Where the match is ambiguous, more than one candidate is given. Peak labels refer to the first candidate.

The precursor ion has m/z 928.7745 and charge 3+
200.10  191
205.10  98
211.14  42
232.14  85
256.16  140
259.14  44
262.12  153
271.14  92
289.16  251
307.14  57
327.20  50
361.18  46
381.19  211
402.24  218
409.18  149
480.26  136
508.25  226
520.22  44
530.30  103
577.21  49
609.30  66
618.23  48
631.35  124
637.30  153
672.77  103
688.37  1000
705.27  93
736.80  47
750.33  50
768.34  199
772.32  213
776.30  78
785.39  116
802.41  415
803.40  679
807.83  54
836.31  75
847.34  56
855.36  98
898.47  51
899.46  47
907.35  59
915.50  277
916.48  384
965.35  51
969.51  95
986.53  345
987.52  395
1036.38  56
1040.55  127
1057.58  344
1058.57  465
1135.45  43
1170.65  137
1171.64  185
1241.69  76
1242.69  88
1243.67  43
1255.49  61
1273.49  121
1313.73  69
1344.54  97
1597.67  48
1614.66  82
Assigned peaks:
688.37: y7+
802.41: y8+
986.53: y10+
1057.58: y11+
915.50: y9+
289.16: y3+
508.25: b5+
402.24: y4+
381.19: a4+
768.34: b7+
200.10: int. AQ
637.30: b6+
262.12: b3+
409.18: b4+
256.16: int. AAI
1170.65: y12+
480.26: a5+
1040.55: y11-NH3+
631.35: y6+
1273.49: b12+
785.39: y8-NH3+
530.30: y5+
205.10: b2+
855.36: b8+
1344.54: b13+
969.51: y10-NH3+
271.14: int. AQA
1242.69: y13+ iso1
232.14: y2+
1614.66: b16+
1241.69: y13+
609.30: a6+
1255.49: b12-H2O+
898.47: y9-NH3+
750.33: b7-H2O+
327.20: int. AAIA
Possible peptides: {"GFGFVEMSSDSEAQAAIAALNGTQLGGR": 0.99}
Matched intensity: 64%
Bond coverage: 21 of 27
Protein: Putative RNA-binding protein RbpA (rbpA, A0A0K2GGK5)
Residues: 45-72
Order not shown by the fragments: G1-F2, S9-E12, Q14-A15, G27-R28

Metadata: Organism: Nitrospira moscoviensis. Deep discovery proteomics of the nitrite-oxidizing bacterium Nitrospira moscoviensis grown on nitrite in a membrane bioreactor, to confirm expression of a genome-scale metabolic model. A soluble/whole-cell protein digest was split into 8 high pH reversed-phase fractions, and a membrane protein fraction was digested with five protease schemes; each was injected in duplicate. The sample: run type: fraction series; strain: M-1; genome: NZ_CP011801.1; material: cells; medium: NOB mineral salts medium with nitrite; setting: membrane bioreactor, steady state; extract: soluble protein fraction, high pH reversed-phase fractionated; fraction: high pH fraction 7. Proteins were cut into peptides with trypsin. Instrument: Q Exactive.